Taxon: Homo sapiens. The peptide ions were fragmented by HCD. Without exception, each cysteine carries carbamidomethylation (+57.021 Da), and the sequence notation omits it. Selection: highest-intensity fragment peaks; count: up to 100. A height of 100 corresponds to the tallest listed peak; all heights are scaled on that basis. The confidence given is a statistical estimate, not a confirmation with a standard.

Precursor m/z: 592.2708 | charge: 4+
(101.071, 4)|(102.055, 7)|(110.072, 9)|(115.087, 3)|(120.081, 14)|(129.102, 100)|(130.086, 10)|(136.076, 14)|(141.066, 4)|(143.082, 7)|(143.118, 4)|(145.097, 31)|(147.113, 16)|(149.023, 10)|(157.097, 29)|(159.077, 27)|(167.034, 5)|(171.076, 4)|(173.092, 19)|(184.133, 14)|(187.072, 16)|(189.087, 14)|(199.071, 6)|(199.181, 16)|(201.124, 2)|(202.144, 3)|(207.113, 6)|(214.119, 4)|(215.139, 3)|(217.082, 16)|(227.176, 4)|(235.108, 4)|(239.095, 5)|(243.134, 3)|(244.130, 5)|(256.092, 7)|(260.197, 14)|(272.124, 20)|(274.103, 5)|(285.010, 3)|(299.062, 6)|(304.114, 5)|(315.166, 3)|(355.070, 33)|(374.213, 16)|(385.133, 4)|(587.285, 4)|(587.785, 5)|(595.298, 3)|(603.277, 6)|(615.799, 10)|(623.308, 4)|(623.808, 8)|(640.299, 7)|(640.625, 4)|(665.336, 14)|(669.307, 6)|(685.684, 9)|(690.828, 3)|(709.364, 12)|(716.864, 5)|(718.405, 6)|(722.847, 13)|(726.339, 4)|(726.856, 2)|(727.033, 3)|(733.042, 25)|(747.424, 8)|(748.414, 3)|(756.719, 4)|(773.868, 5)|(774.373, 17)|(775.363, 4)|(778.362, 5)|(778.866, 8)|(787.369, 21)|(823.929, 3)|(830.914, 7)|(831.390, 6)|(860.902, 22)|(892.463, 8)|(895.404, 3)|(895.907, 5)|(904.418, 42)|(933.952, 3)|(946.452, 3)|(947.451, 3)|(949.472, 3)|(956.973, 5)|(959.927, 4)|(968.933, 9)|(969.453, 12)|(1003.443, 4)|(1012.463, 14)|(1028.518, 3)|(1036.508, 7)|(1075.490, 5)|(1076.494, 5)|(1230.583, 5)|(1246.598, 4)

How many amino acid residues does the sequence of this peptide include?
Residue count: 22.

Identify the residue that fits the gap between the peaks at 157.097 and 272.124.
The match is aspartate (D): gap 115.027, residue mass 115.027.

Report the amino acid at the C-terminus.
Lysine [K].

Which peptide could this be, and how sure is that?
GVDASESFEDVGHSSDAREMLK [99%]

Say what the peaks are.
102.055 = imm E, 110.072 = imm H, 120.081 = imm F, 129.102 = a2+, 130.086 = y1-NH3+, 141.066 = int AS-H2O, 147.113 = y1+, 157.097 = b2+, 159.077 = int AS, 187.072 = int DA, 189.087 = int SE-CO, 199.071 = int SE-H2O, 207.113 = int SF-CO, 217.082 = int SE, 235.108 = int SF, 244.130 = a3+, 256.092 = int DAS-H2O, 260.197 = y2+, 272.124 = b3+, 274.103 = int DAS, 304.114 = int SES, 374.213 = y6++, 587.285 = y10++, 587.785 = y10++ iso1, 603.277 = y16+++, 615.799 = y11++, 665.336 = y12++, 722.847 = y13++, 747.424 = y6+, 778.362 = y14-H2O++, 778.866 = y14-H2O++ iso1, 787.369 = y14++, 860.902 = y15++, 895.907 = y16-NH3++, 904.418 = y16++, 949.472 = y8+, 959.927 = y17-H2O++, 968.933 = y17++, 1003.443 = y18-H2O++, 1012.463 = y18++, 1036.508 = y9+, 1230.583 = y11+

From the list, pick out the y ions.
y1, y2, y6, y8, y9, y10, y11, y12, y13, y14, y15, y16, y17 and y18.